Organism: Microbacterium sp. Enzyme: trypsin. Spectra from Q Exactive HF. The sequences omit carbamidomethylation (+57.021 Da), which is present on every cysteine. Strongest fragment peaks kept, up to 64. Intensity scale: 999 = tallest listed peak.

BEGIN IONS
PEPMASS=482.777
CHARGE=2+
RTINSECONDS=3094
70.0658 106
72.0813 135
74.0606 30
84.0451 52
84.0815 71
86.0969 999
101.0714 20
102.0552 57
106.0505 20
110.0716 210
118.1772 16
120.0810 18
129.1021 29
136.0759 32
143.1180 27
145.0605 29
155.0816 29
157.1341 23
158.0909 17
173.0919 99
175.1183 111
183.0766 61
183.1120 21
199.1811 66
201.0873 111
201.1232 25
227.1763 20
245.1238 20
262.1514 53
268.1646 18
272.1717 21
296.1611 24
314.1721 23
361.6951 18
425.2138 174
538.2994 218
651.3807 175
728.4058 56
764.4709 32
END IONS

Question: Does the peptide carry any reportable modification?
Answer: No, nothing to report.

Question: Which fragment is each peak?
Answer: 175.1183 [y1 +R] | 262.1514 [y2 +S] | 425.2138 [y3 +Y] | 538.2994 [y4 +L] | 651.3807 [y5 +L] | 764.4709 [y6 +I] | 201.0873 [b2 +EA] | 314.1721 [b3 +I] | 158.0909 [y1-NH3] | 245.1238 [y2-NH3] | 183.0766 [b2-H2O] | 296.1611 [b3-H2O] | 102.0552 [a1] | 173.0919 [a2] | 199.1811 [internal IL-CO] | 227.1763 [internal IL] | 84.0451 [imm(E-H2O)] | 86.0969 [imm(L/I)] | 136.0759 [imm(Y)]

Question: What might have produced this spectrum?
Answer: EAILLYSR
Estimated probability: 0.99
Other candidates: none

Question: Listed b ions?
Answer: b2 and b3.

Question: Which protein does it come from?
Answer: Helix-turn-helix domain-containing protein (PWF71_07525, A0AAJ6ARS0, Microbacterium maritypicum), residues 112 to 119; it is shared, with other genes numbering 2.

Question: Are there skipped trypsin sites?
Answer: No, none.